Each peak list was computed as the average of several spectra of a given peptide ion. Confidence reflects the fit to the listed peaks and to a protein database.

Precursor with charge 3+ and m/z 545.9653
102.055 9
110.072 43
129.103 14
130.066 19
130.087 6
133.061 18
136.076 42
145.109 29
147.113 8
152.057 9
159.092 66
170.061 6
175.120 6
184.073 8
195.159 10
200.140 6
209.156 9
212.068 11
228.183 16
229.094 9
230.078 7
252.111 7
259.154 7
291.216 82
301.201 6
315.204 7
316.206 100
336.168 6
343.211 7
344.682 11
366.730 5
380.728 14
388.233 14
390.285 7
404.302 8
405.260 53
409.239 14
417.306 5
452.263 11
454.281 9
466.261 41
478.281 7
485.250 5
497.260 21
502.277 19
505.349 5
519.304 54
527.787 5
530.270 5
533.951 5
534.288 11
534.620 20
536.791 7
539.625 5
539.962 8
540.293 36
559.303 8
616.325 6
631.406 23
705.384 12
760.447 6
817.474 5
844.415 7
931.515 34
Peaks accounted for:
ion	m/z
y1	291.216
y2	405.260
y3	519.304
y4	705.384
b1	417.306
b1^2	209.156
b3	631.406
b3^2	316.206
b4	760.447
b4^2	380.728
b5	817.474
b5^2	409.239
b6	931.515
b6^2	466.261
b7^2	559.303
b8^2	616.325
y2-17	388.233
y3-17	502.277
y4-17^2	344.682
precursor-18^3	539.962
precursor-17^3	540.293
int(NN)	229.094
imm(E)	102.055
imm(W)	159.092
intact tag	145.109
Top hit: [iTRAQ4plex]-K[iTRAQ4plex]VDEGNWNNK[iTRAQ4plex]
Confidence in the match: confident
Formula: C63[13C]9H114N19[15N]3O21 | Explained intensity: 62%

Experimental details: Species: Plasmodium falciparum. Fragmentation used: HCD.